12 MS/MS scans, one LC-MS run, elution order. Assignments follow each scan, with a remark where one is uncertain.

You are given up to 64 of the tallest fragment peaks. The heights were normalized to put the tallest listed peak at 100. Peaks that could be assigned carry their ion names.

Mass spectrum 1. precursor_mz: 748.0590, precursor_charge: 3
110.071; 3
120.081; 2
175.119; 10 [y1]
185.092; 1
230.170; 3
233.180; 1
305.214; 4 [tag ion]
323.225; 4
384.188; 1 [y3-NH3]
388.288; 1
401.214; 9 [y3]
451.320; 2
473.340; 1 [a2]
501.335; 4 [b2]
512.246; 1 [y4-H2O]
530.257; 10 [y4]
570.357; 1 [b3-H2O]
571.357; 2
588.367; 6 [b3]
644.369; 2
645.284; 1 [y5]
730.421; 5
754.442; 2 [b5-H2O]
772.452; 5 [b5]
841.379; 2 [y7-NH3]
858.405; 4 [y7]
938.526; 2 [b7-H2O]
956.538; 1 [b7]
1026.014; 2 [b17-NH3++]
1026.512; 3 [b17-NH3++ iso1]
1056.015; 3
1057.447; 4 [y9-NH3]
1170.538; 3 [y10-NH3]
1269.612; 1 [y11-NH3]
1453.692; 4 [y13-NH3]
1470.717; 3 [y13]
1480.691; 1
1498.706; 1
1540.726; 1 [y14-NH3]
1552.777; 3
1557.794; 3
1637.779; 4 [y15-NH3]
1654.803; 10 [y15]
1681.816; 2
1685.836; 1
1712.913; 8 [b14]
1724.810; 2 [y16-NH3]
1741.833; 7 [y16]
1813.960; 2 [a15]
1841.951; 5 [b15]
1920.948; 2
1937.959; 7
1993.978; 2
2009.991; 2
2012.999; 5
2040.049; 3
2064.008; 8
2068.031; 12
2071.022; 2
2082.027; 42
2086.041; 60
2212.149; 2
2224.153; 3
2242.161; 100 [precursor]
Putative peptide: [TMTpro]-PVSPSPSVLSEGRDEPER
Certainty: 99%

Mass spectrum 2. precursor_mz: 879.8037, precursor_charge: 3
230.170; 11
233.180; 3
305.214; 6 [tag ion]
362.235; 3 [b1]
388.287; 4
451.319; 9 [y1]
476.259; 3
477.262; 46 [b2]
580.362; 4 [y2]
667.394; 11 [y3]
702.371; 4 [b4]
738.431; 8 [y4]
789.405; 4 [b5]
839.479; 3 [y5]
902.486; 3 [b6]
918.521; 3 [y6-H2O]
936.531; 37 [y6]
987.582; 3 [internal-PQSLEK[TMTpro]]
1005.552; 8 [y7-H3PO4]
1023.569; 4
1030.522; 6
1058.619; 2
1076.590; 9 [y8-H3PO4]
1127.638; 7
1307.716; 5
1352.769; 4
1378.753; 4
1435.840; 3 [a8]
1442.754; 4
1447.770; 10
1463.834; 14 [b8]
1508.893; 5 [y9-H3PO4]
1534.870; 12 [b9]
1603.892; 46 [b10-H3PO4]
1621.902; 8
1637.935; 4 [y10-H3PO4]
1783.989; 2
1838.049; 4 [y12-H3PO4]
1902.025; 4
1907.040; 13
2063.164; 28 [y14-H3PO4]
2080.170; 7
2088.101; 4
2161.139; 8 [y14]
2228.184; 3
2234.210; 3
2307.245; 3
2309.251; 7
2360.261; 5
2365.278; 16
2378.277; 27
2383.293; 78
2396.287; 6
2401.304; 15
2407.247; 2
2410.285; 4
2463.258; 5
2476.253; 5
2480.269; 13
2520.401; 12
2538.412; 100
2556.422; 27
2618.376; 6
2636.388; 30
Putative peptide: [TMTpro]-GDPQSLEK[TMTpro]AS[Phospho]PTASEK[TMTpro]
Certainty: 99%

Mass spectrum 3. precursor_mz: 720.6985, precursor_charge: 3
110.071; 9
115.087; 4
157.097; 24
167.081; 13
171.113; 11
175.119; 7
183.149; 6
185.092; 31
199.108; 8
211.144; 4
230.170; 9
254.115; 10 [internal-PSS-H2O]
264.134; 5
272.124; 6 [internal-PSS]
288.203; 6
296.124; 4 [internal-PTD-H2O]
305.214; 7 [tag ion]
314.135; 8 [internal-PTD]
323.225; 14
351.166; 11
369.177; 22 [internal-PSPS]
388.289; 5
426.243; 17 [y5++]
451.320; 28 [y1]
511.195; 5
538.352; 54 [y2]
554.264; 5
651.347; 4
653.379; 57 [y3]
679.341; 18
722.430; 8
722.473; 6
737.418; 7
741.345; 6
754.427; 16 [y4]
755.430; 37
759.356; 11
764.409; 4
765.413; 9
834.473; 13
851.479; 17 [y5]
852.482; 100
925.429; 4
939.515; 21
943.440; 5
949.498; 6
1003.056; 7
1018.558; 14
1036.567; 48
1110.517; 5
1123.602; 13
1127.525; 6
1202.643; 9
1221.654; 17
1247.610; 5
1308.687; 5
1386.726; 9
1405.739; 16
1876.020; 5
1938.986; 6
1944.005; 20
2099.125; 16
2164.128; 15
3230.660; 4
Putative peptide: MGPSSSPIPSPSPSPTDSK[TMTpro]
Certainty: 90%

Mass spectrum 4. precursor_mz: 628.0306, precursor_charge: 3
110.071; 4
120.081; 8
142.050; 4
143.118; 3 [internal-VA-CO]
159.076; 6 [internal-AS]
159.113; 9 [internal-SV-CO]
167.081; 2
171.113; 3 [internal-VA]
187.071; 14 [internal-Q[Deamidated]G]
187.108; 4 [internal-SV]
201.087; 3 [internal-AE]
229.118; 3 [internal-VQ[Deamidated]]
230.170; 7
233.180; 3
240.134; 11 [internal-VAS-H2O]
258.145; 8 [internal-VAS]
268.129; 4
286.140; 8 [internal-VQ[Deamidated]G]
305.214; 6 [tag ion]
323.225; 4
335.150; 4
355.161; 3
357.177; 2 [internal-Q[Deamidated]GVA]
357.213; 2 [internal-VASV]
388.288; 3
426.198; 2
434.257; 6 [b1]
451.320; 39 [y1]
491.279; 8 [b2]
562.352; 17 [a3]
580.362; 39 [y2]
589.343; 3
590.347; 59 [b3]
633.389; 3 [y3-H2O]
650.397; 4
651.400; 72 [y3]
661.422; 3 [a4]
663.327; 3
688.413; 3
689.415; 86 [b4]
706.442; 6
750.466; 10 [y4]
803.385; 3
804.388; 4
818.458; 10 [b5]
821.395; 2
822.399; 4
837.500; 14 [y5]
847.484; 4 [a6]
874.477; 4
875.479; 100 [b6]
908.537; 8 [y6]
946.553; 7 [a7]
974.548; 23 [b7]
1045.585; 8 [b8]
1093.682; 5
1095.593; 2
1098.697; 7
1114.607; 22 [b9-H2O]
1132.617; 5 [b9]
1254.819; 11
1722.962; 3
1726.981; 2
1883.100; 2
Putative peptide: [TMTpro]-EGVVQ[Deamidated]GVASVAEK[TMTpro]
Certainty: 99%

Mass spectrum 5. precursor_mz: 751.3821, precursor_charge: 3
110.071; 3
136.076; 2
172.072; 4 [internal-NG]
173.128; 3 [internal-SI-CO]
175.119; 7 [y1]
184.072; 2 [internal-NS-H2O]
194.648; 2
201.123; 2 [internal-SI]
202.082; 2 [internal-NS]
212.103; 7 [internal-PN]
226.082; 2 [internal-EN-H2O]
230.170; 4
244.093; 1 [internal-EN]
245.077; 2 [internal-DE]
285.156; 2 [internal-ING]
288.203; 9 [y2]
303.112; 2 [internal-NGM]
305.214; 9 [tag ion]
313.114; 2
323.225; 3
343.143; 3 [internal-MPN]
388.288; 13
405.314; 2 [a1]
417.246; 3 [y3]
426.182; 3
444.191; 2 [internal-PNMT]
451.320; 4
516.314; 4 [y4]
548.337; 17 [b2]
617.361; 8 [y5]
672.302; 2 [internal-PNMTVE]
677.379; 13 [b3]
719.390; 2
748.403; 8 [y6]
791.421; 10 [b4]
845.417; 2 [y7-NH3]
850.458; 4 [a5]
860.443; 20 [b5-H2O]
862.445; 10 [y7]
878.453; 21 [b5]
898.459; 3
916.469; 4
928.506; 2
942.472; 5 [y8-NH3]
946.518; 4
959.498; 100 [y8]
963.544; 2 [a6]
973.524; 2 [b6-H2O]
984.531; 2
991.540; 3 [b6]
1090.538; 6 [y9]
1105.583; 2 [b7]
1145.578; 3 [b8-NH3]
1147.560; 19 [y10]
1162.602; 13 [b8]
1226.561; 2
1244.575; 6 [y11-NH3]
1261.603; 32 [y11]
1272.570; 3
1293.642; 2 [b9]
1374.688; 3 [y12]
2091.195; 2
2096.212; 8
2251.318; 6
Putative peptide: K[TMTpro]DENSINGMPNMTVELR
Certainty: 99%

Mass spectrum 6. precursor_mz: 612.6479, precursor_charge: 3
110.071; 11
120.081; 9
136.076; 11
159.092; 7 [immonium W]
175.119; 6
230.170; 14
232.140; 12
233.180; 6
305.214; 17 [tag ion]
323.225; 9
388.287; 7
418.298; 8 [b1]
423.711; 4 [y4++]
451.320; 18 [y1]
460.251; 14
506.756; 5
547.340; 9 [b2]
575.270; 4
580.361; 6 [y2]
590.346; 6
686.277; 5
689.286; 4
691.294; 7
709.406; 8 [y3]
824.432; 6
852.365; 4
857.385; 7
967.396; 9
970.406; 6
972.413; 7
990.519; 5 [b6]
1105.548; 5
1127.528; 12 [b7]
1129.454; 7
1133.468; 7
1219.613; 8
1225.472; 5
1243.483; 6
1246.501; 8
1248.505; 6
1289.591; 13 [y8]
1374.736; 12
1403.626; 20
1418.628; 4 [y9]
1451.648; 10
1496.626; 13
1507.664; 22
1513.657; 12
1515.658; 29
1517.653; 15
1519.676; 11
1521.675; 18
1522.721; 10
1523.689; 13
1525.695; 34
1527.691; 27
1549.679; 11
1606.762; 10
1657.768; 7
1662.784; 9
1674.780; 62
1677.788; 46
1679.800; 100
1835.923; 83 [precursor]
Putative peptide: [TMTpro]-LEWAADDEEK[TMTpro] with a sodium ion in place of a proton (+21.982 Da) (unlocalised)
Certainty: 40%

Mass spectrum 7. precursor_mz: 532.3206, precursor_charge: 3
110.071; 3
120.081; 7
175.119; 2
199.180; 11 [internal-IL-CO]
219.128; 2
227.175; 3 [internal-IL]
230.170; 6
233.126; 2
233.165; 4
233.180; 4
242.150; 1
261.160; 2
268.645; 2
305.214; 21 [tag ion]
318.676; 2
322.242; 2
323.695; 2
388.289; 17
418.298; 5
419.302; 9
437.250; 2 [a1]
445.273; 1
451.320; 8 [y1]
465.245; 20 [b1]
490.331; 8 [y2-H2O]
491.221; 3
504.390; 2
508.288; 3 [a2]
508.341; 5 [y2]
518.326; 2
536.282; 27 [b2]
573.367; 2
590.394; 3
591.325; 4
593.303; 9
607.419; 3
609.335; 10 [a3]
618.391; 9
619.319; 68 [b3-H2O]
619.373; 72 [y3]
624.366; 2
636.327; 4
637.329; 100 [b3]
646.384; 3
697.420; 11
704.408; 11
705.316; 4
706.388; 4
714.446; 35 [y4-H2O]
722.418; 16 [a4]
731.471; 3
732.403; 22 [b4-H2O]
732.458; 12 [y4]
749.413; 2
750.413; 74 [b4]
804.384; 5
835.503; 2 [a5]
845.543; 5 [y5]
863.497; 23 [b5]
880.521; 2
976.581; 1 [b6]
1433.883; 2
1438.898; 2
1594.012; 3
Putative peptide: [TMTpro]-C[Carbamidomethyl]ATILLQ[Ammonia-loss]GK[TMTpro]
Certainty: 90%

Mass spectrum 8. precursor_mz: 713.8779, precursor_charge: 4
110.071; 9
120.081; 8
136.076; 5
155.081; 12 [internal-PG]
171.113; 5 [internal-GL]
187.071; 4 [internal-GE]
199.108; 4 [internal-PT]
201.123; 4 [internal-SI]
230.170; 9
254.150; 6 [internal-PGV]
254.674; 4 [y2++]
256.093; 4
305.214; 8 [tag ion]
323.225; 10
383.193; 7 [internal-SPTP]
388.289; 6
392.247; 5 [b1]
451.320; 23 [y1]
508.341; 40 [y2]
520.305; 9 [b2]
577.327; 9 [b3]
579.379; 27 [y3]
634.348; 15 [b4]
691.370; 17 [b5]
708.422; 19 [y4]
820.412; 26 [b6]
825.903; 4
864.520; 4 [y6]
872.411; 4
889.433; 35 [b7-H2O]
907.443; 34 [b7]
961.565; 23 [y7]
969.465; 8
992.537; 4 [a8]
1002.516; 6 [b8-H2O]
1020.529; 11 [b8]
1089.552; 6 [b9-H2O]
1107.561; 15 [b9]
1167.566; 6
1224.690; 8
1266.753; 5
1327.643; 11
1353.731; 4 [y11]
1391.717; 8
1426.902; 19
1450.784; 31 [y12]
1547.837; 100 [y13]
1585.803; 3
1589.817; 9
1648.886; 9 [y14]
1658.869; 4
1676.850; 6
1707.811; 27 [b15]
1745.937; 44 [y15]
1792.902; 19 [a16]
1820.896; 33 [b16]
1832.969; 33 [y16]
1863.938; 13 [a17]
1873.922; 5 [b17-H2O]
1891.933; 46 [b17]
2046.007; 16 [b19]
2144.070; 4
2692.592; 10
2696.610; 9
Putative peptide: [TMTpro]-SQGGGESISPTPPEGLAPGVEAGK[TMTpro], carrying a sodium ion in place of a proton (+21.982 Da) at an undetermined site
Certainty: 90%

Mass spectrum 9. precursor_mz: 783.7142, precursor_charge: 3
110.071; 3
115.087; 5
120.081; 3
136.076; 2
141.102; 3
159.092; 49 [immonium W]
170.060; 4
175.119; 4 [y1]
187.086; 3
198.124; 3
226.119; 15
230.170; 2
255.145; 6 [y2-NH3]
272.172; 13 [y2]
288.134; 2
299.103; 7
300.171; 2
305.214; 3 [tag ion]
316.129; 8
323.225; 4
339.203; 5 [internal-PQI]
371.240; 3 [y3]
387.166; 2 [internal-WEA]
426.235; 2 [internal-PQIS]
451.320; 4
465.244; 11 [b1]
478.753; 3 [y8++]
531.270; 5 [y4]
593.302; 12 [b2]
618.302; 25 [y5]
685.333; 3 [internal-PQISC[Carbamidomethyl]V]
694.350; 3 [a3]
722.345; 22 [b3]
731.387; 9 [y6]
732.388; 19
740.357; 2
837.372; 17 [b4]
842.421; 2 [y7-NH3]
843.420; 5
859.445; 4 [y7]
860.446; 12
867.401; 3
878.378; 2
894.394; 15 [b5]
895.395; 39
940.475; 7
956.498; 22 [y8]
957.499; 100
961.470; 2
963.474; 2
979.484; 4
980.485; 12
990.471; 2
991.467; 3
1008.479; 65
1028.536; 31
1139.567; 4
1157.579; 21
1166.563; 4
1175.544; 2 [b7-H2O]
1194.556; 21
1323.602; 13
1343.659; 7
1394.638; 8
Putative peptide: [TMTpro]-C[Carbamidomethyl]QEN[Deamidated]GLWEAPQISC[Carbamidomethyl]VPR
Certainty: 99%

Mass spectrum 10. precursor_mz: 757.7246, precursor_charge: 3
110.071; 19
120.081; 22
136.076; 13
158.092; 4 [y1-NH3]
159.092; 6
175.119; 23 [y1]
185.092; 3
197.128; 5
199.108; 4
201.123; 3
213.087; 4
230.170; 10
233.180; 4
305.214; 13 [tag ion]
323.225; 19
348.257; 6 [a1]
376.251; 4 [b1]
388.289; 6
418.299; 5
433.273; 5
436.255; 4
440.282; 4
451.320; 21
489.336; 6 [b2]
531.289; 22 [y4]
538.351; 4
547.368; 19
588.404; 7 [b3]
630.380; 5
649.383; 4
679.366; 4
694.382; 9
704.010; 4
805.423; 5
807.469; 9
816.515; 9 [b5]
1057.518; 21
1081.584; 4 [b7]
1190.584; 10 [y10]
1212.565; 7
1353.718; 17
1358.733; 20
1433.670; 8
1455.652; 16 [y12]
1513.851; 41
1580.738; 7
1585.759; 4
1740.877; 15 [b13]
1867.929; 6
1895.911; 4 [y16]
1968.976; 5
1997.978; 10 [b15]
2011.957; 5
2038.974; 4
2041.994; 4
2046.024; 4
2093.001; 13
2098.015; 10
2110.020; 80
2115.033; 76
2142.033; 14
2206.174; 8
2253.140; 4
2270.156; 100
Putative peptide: [TMTpro]-ALVLDQDC[Carbamidomethyl]TVLADQEVR with a sodium ion in place of a proton (+21.982 Da); the site is not settled
Certainty: 90%

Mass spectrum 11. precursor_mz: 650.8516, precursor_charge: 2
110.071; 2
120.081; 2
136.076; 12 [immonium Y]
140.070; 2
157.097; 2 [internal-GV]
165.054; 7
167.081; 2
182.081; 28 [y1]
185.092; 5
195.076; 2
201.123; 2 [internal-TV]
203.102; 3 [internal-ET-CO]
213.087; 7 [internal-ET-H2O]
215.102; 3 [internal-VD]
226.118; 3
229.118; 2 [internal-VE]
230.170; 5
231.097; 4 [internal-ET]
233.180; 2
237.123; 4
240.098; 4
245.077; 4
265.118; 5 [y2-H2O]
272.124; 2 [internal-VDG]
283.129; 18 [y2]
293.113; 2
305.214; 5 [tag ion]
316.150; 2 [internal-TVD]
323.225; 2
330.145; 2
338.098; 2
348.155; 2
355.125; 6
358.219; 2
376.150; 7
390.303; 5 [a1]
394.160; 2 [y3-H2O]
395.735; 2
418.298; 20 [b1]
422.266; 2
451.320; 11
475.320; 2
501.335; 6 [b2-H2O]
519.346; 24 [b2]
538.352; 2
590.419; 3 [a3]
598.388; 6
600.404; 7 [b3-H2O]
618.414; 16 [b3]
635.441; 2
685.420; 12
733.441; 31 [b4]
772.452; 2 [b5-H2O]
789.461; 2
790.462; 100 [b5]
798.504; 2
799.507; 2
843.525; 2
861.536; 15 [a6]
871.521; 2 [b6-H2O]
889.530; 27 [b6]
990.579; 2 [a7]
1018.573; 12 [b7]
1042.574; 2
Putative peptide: [TMTpro]-LTVDGVETY
Certainty: 99%

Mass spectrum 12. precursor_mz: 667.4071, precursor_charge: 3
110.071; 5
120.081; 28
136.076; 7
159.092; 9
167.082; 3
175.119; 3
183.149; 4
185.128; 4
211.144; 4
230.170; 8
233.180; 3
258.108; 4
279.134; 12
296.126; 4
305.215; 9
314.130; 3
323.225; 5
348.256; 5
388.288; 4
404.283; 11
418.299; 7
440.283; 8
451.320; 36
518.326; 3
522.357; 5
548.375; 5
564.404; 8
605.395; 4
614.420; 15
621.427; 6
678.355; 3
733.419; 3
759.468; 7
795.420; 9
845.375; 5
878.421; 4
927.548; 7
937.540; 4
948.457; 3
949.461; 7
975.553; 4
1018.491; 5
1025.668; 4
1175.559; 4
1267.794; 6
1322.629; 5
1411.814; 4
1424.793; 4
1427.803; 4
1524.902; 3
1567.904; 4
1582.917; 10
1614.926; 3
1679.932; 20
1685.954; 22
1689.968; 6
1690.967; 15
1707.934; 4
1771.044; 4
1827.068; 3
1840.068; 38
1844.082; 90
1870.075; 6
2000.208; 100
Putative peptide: no reliable match

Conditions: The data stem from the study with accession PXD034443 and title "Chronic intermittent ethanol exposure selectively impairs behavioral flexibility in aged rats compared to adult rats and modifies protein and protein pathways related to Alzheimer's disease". The specimen is from Rattus norvegicus. The sample: material: hippocampus; time: young adult (8 weeks old at start); tmt mix: ethanol gavage and water gavage rats; fraction: 17. Proteins were cut into peptides with trypsin. The measurements were made on Q Exactive HF.